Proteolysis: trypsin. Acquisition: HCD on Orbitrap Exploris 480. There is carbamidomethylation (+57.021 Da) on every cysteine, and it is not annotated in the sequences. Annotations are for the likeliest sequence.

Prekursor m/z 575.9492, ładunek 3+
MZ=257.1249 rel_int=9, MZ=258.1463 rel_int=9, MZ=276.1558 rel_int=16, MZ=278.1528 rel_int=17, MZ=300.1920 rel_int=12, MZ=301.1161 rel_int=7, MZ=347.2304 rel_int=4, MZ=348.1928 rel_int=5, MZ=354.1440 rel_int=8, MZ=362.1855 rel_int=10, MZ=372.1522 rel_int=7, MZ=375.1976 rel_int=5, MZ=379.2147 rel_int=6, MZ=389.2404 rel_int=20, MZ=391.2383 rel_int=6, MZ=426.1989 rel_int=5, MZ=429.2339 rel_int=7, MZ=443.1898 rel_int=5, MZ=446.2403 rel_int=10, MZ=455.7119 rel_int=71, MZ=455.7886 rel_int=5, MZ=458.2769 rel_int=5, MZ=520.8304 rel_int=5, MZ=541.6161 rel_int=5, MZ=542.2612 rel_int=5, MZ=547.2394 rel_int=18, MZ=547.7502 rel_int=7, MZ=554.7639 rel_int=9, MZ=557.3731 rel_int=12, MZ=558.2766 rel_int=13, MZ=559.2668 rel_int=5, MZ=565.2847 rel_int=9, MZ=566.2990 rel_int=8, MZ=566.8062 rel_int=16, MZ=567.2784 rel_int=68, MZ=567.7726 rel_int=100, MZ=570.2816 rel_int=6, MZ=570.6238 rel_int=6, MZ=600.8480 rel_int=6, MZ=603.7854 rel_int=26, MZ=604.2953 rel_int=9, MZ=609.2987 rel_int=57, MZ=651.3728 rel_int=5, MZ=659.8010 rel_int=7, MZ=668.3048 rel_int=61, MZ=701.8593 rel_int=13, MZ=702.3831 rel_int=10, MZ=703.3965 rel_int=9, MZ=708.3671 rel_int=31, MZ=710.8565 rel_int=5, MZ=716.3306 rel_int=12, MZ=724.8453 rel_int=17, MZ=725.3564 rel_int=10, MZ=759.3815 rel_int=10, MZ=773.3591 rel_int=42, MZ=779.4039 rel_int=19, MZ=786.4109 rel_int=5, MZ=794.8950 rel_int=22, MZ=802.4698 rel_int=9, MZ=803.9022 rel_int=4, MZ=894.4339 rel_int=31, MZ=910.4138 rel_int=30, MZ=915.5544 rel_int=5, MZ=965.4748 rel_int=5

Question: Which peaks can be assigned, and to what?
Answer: y2 +MK at 278.1528; y3 +I at 391.2383; y11++ at 701.8593; y12++ +D at 759.3815; y13++ +A at 794.8950; b7++ at 426.1989; b9++ +QN at 547.2394; b10++ +L at 603.7854; b11++ +E at 668.3048; b12++ +I at 724.8453; y7-H2O++ at 429.2339; y9-NH3++ at 558.2766; b11-NH3++ at 659.8010; b12-NH3++ at 716.3306; precursor-NH3+++ at 570.2816; internal-ADN at 301.1161

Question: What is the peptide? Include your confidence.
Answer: HADNREQQNLEIMK (prob. 99%)
Another precursor seems to contribute: AGGADAVYAEAR, 2+, precursor 575.78. Ions: b4 at 257.1249; b5 at 372.1522; y3 at 375.1976; b6 at 443.1898; b7 at 542.2612; y5 at 609.2987; y6 at 708.3671; y7 at 779.4039; y8 at 894.4339; y9 at 965.4748